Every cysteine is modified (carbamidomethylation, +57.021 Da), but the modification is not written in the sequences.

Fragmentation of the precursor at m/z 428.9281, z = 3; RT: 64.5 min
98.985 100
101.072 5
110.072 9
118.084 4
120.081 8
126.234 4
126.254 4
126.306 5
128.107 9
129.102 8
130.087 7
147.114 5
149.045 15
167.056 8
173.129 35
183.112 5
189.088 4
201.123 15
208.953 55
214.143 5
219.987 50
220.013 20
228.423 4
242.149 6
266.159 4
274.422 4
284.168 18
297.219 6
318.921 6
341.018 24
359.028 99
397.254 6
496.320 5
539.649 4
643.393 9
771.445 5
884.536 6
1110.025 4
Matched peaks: a2 at 173.13; y2 at 284.17; b2 at 201.12; immonium H at 110.07; y5 at 643.39; immonium F at 120.08; y1-H2O at 129.10; y1-NH3 at 130.09; y7 at 884.54; y3 at 397.25; y4 at 496.32; immonium Q at 101.07; y1 at 147.11; b2-H2O at 183.11; y6 at 771.45; y2-H2O at 266.16
Sequence: VTSLLQFVLHK
Estimated probability: 0.99
Mods: none
Molecular formula: C61H101N15O15
Calculated mass: 1283.7602 Da
Error: +1.8 ppm
Share of listed intensity explained: 25%
Cleavages seen: 8 of 10
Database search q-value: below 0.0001
Protein: Carbonic anhydrase (CAH1, Q9V396)
Protein positions: 161-171
Taxon: Drosophila melanogaster
Measured neutral mass: 1283.762 Da
Order not shown by the fragments: V1-T2, S3-L4

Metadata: Organism: Drosophila melanogaster. Recorded for this sample: material: flight muscle. The digest was prepared with trypsin. Fragmentation: HCD; instrument: Q Exactive HF.